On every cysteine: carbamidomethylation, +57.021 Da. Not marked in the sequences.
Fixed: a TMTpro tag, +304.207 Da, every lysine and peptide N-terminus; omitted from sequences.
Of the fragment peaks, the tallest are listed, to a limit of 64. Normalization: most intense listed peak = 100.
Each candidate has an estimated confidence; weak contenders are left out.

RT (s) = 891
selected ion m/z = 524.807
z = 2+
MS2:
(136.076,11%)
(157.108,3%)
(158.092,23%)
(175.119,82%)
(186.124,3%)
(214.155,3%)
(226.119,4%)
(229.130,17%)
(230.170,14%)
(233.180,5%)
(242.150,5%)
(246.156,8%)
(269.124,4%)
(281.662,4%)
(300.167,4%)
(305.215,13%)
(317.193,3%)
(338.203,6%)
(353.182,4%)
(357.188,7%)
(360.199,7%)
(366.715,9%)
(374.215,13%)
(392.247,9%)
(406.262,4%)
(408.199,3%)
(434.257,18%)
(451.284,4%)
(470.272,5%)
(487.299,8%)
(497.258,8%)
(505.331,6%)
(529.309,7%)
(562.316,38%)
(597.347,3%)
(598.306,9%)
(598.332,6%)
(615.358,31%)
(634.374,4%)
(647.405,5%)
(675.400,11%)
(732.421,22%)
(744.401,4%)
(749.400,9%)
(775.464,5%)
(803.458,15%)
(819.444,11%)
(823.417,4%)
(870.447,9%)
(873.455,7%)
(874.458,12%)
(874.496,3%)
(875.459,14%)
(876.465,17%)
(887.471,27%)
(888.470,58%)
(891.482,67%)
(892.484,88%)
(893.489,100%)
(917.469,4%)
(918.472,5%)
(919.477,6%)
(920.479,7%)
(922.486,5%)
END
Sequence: EQIGAAR
Match confidence: 99%
Other candidates: -
Mods: only the fixed ones; Matched intensity: 38%; Cleavages seen: 6 of 6; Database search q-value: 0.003; From protein: Rho GTPase-activating protein 26 (Arhgap26, A0A8I6APL5); Species: Rattus norvegicus; Measured neutral mass: 1047.599 Da; Order taken from the database: none
Peaks accounted for:
- y1, 175.119
- b2, 562.316
- y6, 615.358
- y1-NH3, 158.092
- b4, 732.421
- b1, 434.257
- y2-NH3, 229.130
- b5, 803.458
- y4, 374.215
- intact tag, 305.215
- b3, 675.400
- y5, 487.299
- y2, 246.156
- y4-NH3, 357.188
- y6-NH3, 598.332
- y5-NH3, 470.272
- int IGA, 242.150
- a5, 775.464
- a3, 647.405
- y3-NH3, 300.167
- a1, 406.262
- y3, 317.193
- b6, 874.496
- y1-H2O, 157.108

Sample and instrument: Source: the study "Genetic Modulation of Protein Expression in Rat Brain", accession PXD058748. Sample organism: Rattus norvegicus. Conditions of this sample: material: whole brain. The sample was digested using trypsin. Which instrument and fragmentation? Orbitrap Fusion and HCD.